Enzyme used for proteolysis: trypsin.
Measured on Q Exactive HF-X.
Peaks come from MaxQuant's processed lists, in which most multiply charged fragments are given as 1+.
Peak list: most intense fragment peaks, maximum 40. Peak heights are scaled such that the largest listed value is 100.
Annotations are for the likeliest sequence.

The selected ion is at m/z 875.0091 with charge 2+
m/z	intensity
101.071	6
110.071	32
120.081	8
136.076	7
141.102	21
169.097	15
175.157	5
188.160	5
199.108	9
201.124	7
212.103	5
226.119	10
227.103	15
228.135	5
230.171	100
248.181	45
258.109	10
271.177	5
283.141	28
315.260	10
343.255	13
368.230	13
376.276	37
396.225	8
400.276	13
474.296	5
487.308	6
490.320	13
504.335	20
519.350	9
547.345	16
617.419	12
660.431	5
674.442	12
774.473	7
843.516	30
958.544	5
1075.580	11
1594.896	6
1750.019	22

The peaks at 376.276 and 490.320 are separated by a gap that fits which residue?
A gap of 114.044 fits asparagine (N), residue mass 114.043.

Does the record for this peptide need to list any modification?
Affirmative: a TMT 6/10/11-plex tag on the N-terminus and a TMT 6/10/11-plex tag on K11.

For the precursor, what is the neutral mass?
The calculation (m/z − 1.00728) × 2 returns 1748.004 Da.

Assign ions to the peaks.
120.081: imm(F), 230.171: intact tag, 315.260: a1, 343.255: b1, 376.276: y1, 400.276: b2, 490.320: y2, 519.350: a3, 547.345: b3, 660.431: b4, 674.442: y4, 774.473: b5, 1075.580: b7

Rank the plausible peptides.
[TMT6plex]-LGFINWDAINK[TMT6plex]
Reliability: very strong
Not ruled out: -